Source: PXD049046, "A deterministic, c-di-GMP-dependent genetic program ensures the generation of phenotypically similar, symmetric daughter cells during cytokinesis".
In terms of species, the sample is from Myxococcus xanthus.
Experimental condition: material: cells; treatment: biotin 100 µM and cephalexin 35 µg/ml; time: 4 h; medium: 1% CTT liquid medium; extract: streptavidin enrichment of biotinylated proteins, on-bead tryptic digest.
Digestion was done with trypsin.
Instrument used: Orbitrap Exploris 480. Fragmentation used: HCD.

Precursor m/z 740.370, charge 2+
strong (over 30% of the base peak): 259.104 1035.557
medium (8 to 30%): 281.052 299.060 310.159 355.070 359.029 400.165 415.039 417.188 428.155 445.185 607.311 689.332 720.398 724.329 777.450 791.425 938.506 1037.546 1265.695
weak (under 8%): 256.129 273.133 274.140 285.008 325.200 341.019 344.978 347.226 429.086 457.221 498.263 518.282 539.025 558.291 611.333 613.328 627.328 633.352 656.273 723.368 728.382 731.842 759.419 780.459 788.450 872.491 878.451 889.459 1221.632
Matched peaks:
m/z 347.226: y(3) +LSK
m/z 607.311: y(5) +EM
m/z 720.398: y(6) +L
m/z 791.425: y(7) +A
m/z 938.506: y(8) +F
m/z 1035.557: y(9) +P
m/z 518.282: y(9)^2+
m/z 1221.632: y(10) +W
m/z 611.333: y(10)^2+
m/z 259.104: b(3) +SGN
m/z 445.185: b(4) +W
m/z 428.155: b(4)-NH3
m/z 417.188: a(4)
m/z 558.291: int(PFALE)
m/z 689.332: int(PFALEM)
Peptide call: SGNWPFALEMLSK
P(correct): 99%
PTMs: none | Monoisotopic mass: 1478.7228 Da | Intensity explained: 48% | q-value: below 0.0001 | Neutral mass: 1478.725 Da | Order taken from the database: S1-N3, E9-M10, L11-K13